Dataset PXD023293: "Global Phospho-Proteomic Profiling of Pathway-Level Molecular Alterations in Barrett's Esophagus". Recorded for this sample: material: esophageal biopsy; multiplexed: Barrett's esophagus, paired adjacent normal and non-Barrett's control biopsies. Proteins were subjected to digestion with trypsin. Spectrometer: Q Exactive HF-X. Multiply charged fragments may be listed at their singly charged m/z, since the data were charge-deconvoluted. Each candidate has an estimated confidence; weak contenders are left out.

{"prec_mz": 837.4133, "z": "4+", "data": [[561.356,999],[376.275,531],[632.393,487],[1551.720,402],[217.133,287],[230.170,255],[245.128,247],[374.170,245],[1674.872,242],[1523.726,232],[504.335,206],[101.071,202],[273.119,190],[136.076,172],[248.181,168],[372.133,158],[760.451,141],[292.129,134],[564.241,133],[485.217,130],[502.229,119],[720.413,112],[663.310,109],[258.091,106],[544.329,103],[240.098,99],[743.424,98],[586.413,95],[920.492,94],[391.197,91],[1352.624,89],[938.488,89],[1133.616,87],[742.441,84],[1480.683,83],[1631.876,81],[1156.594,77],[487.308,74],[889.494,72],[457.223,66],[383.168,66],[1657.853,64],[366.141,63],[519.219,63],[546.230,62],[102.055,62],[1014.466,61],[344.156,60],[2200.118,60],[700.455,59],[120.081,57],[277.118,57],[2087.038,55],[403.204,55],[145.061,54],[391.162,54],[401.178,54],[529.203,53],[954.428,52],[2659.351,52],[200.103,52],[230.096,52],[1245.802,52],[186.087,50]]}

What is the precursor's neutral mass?
3345.624 Da, from (m/z − 1.00728) × 4.

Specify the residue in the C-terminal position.
K, lysine.

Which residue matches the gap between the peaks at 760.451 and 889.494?
Subtraction gives 129.043, which matches the residue mass of glutamate (E) (129.043).

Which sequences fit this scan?
SGQAGYVPC[+57.0215]NILGEARPEDAGAPFEQAGQK[+229.1629] (confident)

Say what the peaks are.
* 101.071 = Q immonium
* 102.055 = E immonium
* 120.081 = F immonium
* 136.076 = Y immonium
* 145.061 = b2
* 186.087 = int. GQ
* 200.103 = int. QA
* 217.133 = int. PF-CO
* 230.096 = int. PC[+57.0215]-CO
* 230.170 = whole tag
* 245.128 = int. PF
* 258.091 = int. PC[+57.0215]
* 273.119 = b3
* 277.118 = int. FE
* 292.129 = int. AGY
* 344.156 = b4
* 372.133 = int. PC[+57.0215]N
* 374.170 = int. PFE
* 376.275 = y1
* 383.168 = b5-H2O
* 391.197 = int. AGYV
* 401.178 = b5
* 485.217 = int. PC[+57.0215]NI
* 487.308 = y2-NH3
* 502.229 = int. PFEQ
* 504.335 = y2
* 544.329 = y3-NH3
* 546.230 = b6-H2O
* 561.356 = y3
* 564.241 = b6
* 632.393 = y4
* 663.310 = b7
* 743.424 = y5-NH3
* 760.451 = y5
* 889.494 = y6
* 1133.616 = y8
* 2087.038 = y18
* 2200.118 = y19

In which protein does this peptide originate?
Epidermal growth factor receptor kinase substrate 8-like protein 2 (EPS8L2, Q9H6S3), residues 535 to 564.